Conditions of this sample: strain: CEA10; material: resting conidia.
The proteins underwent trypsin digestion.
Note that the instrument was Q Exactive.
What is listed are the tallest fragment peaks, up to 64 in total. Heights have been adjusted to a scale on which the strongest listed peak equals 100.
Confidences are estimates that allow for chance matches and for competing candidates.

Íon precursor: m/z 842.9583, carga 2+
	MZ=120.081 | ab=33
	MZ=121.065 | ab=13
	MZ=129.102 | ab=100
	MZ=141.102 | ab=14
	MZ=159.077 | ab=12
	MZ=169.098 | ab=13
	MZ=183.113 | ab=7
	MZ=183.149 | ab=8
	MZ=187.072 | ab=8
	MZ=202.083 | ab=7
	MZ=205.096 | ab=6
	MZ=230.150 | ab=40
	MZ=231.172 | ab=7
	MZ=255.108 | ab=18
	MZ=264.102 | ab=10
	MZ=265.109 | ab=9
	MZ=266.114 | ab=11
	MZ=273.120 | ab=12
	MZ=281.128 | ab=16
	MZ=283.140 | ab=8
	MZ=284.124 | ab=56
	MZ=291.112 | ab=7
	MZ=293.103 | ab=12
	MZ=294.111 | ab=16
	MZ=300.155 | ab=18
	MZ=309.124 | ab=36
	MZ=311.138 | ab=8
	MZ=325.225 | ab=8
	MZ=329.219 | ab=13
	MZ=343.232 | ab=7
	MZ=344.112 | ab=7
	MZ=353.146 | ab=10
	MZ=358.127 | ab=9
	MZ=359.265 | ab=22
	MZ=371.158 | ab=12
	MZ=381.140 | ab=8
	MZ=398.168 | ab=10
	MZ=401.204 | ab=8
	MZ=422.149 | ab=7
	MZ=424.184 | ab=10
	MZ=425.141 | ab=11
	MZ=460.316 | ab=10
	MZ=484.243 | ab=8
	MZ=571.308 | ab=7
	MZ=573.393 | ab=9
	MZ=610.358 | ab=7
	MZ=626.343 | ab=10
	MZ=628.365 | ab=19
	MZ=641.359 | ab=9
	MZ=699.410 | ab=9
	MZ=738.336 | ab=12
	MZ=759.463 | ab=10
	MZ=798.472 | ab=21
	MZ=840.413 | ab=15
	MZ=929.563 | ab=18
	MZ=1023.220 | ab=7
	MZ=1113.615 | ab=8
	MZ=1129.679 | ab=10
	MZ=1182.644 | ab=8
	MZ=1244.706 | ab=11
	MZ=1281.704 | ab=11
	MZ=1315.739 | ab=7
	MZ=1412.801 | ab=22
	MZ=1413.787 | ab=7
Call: ASNPADSLGLGELTKVL (confidence 0.99)
Precursor mass error: -1.3 ppm; Matched intensity: 39%; Cleavages seen: 11 of 16; From protein: Uncharacterized protein (AFUA_1G13670, E9R0F1); Protein positions: 241-257; Precursor neutral mass: 1683.902 Da; Stretches of unproven order: A1-S2, S7-L8, G9-L10, G11-E12, V16-L17
Marked peaks: 231.17 y2+, 359.27 y3+, 460.32 y4+, 573.39 y5+, 759.46 y7+, 929.56 y9+, 1129.68 y11+, 1244.71 y12+, 1315.74 y13+, 1412.80 y14+, 159.08 b2+, 273.12 b3+, 255.11 b3-H2O+, 353.15 b4-NH3+, 424.18 b5-NH3+, 738.34 b8-H2O+, 283.14 internal-NPA, 284.12 internal-PAD, 300.16 internal-LGE, 325.23 internal-LTK-H2O, 329.22 internal-TKV, 343.23 internal-LTK, 371.16 internal-PADS, 398.17 internal-NPAD, 401.20 internal-GELT, 484.24 internal-PADSL